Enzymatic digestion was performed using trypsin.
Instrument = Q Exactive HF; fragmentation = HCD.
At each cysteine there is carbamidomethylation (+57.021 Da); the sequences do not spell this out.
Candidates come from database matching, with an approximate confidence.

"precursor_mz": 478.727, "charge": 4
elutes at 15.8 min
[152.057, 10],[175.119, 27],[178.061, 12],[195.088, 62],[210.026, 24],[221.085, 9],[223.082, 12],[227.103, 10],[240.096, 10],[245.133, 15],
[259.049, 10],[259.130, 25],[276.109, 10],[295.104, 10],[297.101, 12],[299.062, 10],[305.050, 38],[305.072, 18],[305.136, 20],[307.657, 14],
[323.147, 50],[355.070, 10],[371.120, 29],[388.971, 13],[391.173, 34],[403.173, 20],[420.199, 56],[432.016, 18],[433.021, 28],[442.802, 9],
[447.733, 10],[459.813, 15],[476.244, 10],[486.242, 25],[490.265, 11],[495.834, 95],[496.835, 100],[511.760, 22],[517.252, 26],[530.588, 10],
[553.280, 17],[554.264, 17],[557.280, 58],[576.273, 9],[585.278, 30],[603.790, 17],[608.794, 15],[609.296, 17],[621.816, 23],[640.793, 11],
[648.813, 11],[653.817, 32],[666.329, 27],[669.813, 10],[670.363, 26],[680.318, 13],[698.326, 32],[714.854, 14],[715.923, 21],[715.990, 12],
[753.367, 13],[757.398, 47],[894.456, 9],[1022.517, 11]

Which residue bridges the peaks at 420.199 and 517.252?
The gap is 97.053, which matches proline (P), residue mass 97.053.

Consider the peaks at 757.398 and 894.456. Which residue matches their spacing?
Subtraction gives 137.058, which matches the residue mass of histidine (H) (137.059).

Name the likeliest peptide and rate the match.
GHQPPPEM[Oxidation]AGHSLASSHR
Confidence: very high, 99%
Lower-ranked matches: none close

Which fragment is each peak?
y1 175.119
b2 195.088
internal PE 227.103
b5^2+ 259.130
b3-H2O 305.136
b6^2+ 307.657
b3 323.147
b4-NH3 403.173
b4 420.199
y8^2+ 447.733
y9^2+ 476.244
y4 486.242
y10^2+ 511.760
b5 517.252
y15^3+ 530.588
y11-CH4SO^2+ 553.280
y5 557.280
y11-H2O^2+ 576.273
y11^2+ 585.278
y12-H2O^2+ 640.793
y13-CH4SO^2+ 666.329
y6 670.363
y13^2+ 698.326
y7 757.398
y8 894.456
y10 1022.517

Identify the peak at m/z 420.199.
m/z 420.199, ion b4, the first 4 residues (GHQP), charge 1+.

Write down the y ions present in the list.
y1, y4, y5, y6, y7, y8, y9, y10, y11, y13 and y15.